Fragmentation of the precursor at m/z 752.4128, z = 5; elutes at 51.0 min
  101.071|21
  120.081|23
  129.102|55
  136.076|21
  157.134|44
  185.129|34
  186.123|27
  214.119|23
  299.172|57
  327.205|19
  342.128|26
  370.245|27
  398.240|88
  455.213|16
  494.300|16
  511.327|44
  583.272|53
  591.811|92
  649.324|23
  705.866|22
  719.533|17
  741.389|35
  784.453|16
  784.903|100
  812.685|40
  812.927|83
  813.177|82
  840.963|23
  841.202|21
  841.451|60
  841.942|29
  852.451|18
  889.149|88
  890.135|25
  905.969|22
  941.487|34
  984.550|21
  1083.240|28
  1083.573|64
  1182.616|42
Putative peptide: ALNVLPEDLQPFQKGLIAEISALDPEDKYGFAKK (strong, 90%)
Elemental formula: C173H273N41O52
Precursor mass error: +7.9 ppm
Matched intensity: 77%
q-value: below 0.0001
Source protein: Thioredoxin domain (Amuc_1841, B2UN47)
Protein positions: 175-208
Organism: Akkermansia muciniphila
Order not fixed by the main ion series: A1-L2, P6-D8, L9-Q10, P11-I17, P25-K34
Peak annotations: 1182.616 y10; 591.811 y10++; 649.324 y11++; 705.866 y12++; 741.389 y13++; 784.903 y14++; 841.451 y15++; 905.969 y16++; 941.487 y17++; 889.149 y24+++; 1083.240 y29+++; 185.129 b2; 299.172 b3; 398.240 b4; 511.327 b5; 852.451 b8; 129.102 y1-H2O; 494.300 b5-NH3; 157.134 a2; 370.245 a4; 186.123 internal KG; 214.119 internal NV; 327.205 internal LNV; 342.128 internal PED; 455.213 internal LPED; 583.272 internal PEDLQ; 101.071 Imm-Q; 120.081 Imm-F; 136.076 Imm-Y; 1083.573 y29+++ 13C

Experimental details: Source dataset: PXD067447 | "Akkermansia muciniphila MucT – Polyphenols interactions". Species of origin: Akkermansia muciniphila ATCC BAA-835. Conditions of this sample: strain: MucT (ATCC BAA-835); material: cells; medium: basal medium; treatment: vehicle control; time: 21 h. Enzyme: trypsin. MS/MS on Orbitrap Exploris 480, fragmentation by HCD.